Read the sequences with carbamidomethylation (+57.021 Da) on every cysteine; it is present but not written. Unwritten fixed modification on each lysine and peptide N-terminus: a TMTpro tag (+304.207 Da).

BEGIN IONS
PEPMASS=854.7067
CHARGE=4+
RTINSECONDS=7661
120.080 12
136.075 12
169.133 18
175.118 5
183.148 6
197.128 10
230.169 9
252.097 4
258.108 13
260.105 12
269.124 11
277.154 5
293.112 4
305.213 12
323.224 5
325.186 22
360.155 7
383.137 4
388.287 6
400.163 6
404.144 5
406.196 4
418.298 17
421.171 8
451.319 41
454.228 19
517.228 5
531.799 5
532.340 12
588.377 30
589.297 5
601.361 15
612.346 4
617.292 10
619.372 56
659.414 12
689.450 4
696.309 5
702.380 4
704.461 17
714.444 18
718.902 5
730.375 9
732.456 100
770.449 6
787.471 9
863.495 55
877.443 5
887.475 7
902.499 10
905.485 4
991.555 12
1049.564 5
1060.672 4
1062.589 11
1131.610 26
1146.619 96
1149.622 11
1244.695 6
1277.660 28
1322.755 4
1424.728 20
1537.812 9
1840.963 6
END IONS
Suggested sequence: LNSIMQASLPVQEYLFMPFDQAHK
Estimated probability: 99%
Elemental formula: C144[13C]14H245N33[15N]4O42S2
Theoretical neutral mass: 3414.7965 Da
Precursor mass error: +0.3 ppm
Cleavages seen: 18 of 23
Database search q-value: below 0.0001
Protein match: THO complex subunit 5 homolog (Thoc5, Q8BKT7)
Observed mass: 3414.798 Da
Order taken from the database: L9-Y14
Peak assignments:
mz,ion
120.080,imm F
136.075,imm Y
169.133,internal PV-CO
197.128,internal PV
258.108,internal QE
260.105,internal MQ
277.154,internal YL
293.112,internal EY
305.213,intact tag
325.186,internal PVQ
360.155,internal PFD
406.196,internal EYL
418.298,b1
421.171,internal QEY
451.319,y1
454.228,internal PVQE
532.340,b2
588.377,y2
601.361,b3-H2O
617.292,internal PVQEY
619.372,b3
659.414,y3
696.309,internal PFDQAH
704.461,a4
714.444,b4-H2O
730.375,internal PVQEYL
732.456,b4
770.449,y4-NH3
787.471,y4
863.495,b5
902.499,y5
991.555,b6
1049.564,y6
1062.589,b7
1131.610,b8-H2O
1146.619,y7
1149.622,b8
1244.695,b9-H2O
1277.660,y8
1424.728,y9
1537.812,y10

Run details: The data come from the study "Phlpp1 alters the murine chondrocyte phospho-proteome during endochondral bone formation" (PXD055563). The sample material stems from Mus musculus. Sample details: material: chondrocytes; extract: total protein (unenriched); fraction: 09. Proteins were subjected to digestion with trypsin. Spectra were acquired on Orbitrap Fusion Lumos.